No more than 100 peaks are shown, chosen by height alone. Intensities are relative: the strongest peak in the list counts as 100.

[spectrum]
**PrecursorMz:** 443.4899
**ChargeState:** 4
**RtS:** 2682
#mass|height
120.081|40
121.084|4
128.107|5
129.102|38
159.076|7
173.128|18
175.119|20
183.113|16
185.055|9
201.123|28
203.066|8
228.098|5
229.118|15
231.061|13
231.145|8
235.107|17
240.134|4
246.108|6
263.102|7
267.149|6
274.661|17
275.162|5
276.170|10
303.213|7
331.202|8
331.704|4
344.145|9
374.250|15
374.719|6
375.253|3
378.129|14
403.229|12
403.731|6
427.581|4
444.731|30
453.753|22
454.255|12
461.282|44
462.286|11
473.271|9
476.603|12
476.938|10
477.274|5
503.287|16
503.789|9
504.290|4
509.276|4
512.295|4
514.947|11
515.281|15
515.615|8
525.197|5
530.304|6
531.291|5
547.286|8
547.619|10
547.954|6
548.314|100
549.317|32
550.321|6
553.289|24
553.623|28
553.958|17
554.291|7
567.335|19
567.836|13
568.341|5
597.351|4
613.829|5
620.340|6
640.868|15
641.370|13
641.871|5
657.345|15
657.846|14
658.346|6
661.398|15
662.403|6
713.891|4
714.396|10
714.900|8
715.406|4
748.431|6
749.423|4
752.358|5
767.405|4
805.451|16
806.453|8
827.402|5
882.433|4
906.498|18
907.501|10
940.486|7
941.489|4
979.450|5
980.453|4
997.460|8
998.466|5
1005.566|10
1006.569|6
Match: LDDFFKVTGSLSSAKR [99%]
Protein's organism: Homo sapiens
Neutral mass: 1769.930 Da
Stretches of unproven order: none
Assignments:
ion	m/z
imm(F)	120.081
imm(F) iso1	121.084
int TG	159.076
y1	175.119
a2	201.123
int DD-CO	203.066
int TGS-H2O	228.098
b2	229.118
int DD	231.061
y4(2+)	231.145
int DF-CO	235.107
int TGS	246.108
int DF	263.102
y5(2+)	274.661
y5(2+) iso1	275.162
int FK	276.170
y2	303.213
y6(2+)	331.202
y6(2+) iso1	331.704
b3	344.145
y3	374.250
y7(2+)	374.719
y3 iso1	375.253
int DDF	378.129
y8(2+)	403.229
y8(2+) iso1	403.731
y12(3+)	427.581
y9(2+)	453.753
y9(2+) iso1	454.255
y4	461.282
y4 iso1	462.286
y13(3+)	476.603
y13(3+) iso1	476.938
y13(3+) iso2	477.274
y10(2+)	503.287
y10(2+) iso1	503.789
y10(2+) iso2	504.290
y14(3+)	514.947
y14(3+) iso1	515.281
y14(3+) iso2	515.615
int DDFF	525.197
y5-H2O	530.304
y5-NH3	531.291
y5	548.314
y5 iso1	549.317
y5 iso2	550.321
y15(3+)	553.289
y15(3+) iso1	553.623
y15(3+) iso2	553.958
y15(3+) iso3	554.291
y11(2+)	567.335
y11(2+) iso1	567.836
y11(2+) iso2	568.341
y12(2+)	640.868
y12(2+) iso1	641.370
y12(2+) iso2	641.871
y6	661.398
y6 iso1	662.403
y13(2+)	714.396
y13(2+) iso1	714.900
y13(2+) iso2	715.406
y7	748.431
y8	805.451
y8 iso1	806.453
y9	906.498
y9 iso1	907.501
y10	1005.566
y10 iso1	1006.569

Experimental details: Taxonomy: Homo sapiens. enzyme=trypsin. Fragmentation mode: HCD.